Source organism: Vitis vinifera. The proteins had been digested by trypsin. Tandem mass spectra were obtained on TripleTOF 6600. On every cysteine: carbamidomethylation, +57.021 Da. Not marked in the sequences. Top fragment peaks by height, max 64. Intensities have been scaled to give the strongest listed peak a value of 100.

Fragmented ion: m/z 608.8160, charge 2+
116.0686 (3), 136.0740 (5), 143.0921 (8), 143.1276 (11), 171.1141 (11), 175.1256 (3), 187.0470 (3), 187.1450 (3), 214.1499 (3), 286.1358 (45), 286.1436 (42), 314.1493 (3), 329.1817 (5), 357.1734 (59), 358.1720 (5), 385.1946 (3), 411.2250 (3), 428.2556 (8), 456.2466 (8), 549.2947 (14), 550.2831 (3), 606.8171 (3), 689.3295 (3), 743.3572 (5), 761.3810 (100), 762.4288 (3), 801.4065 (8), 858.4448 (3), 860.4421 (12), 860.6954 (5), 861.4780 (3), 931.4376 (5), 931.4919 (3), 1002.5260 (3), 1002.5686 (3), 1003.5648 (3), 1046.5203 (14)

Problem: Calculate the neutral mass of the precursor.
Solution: The neutral mass is 1215.617 Da, from (m/z − 1.00728) × 2.

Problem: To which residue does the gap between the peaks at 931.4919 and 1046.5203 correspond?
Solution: Gap: 115.0284 | Match: aspartate (D) | Residue mass: 115.0269

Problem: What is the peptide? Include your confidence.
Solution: AVDAVPDSSLSR
Est. probability: 0.99

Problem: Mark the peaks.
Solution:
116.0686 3 unassigned
136.0740 5 unassigned
143.0921 8 unassigned
143.1276 11 unassigned
171.1141 11 b2
175.1256 3 y1
187.0470 3 unassigned
187.1450 3 unassigned
214.1499 3 unassigned
286.1358 45 unassigned
286.1436 42 b3
314.1493 3 unassigned
329.1817 5 a4
357.1734 59 b4
358.1720 5 b4 M+1
385.1946 3 unassigned
411.2250 3 unassigned
428.2556 8 a5
456.2466 8 b5
549.2947 14 y5
550.2831 3 unassigned
606.8171 3 unassigned
689.3295 3 unassigned
743.3572 5 y7-H2O
761.3810 100 y7
762.4288 3 unassigned
801.4065 8 unassigned
858.4448 3 unassigned
860.4421 12 y8
860.6954 5 unassigned
861.4780 3 unassigned
931.4376 5 unassigned
931.4919 3 y9
1002.5260 3 unassigned
1002.5686 3 unassigned
1003.5648 3 unassigned
1046.5203 14 y10

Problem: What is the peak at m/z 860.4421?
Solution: m/z: 860.4421 | Ion: y8 | Description: the last 8 residues (VPDSSLSR), charge 1+

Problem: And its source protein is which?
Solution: pectinesterase (VIT_08s0007g04480, F6HKE8), residues 121 to 132; number of other genes with the same peptide: 2.